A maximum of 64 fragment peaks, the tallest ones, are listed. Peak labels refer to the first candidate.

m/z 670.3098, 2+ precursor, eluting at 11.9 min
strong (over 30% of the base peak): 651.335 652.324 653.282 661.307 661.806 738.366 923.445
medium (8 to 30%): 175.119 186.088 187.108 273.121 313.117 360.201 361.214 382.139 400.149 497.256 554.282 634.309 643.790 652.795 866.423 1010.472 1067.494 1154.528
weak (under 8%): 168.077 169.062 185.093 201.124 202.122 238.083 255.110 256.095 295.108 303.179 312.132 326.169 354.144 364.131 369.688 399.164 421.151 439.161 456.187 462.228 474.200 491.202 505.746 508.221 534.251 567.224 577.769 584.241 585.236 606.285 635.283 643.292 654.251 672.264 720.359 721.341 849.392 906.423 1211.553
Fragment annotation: 175.119 is y1, 303.179 is y2, 360.201 is y3, 497.256 is y4, 554.282 is y5, 651.335 is y6, 738.366 is y7, 369.688 is y7²⁺, 866.423 is y8, 923.445 is y9, 462.228 is y9²⁺, 1010.472 is y10, 505.746 is y10²⁺, 1067.494 is y11, 534.251 is y11²⁺, 1154.528 is y12, 577.769 is y12²⁺, 1211.553 is y13, 606.285 is y13²⁺, 186.088 is b2, 273.121 is b3, 474.200 is b6, 634.309 is y6-NH3, 720.359 is y7-H2O, 721.341 is y7-NH3, 849.392 is y8-NH3, 906.423 is y9-NH3, 168.077 is b2-H2O, 169.062 is b2-NH3, 255.110 is b3-H2O, 256.095 is b3-NH3, 312.132 is b4-H2O, 313.117 is b4-NH3, 399.164 is b5-H2O, 400.149 is b5-NH3, 456.187 is b6-H2O, 584.241 is b7-H2O, 585.236 is b7-NH3, 672.264 is b8-NH3, 661.307 is precursor-H2O²⁺, 661.806 is precursor-NH3²⁺, 185.093 is internal-SP
Best match: QGSGSGQSPGHGQR, probability 99%
Calculated mass: 1338.6025 Da | Precursor mass error: +1.9 ppm | Cleavages seen: 13 of 13 | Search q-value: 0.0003 | Source protein: Hornerin (HRNR, Q86YZ3) | Taxon: Homo sapiens | Neutral mass: 1338.605 Da | Order not fixed by the main ion series: none

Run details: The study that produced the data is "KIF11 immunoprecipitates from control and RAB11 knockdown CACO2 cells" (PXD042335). Taxon: Homo sapiens. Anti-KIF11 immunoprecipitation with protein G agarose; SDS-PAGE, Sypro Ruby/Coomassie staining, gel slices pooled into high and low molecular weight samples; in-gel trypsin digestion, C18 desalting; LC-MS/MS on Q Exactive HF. Sample details: strain: Caco2; material: cell lysate immunoprecipitate. The proteins underwent trypsin digestion. Spectra were acquired by HCD fragmentation; the instrument was Q Exactive HF.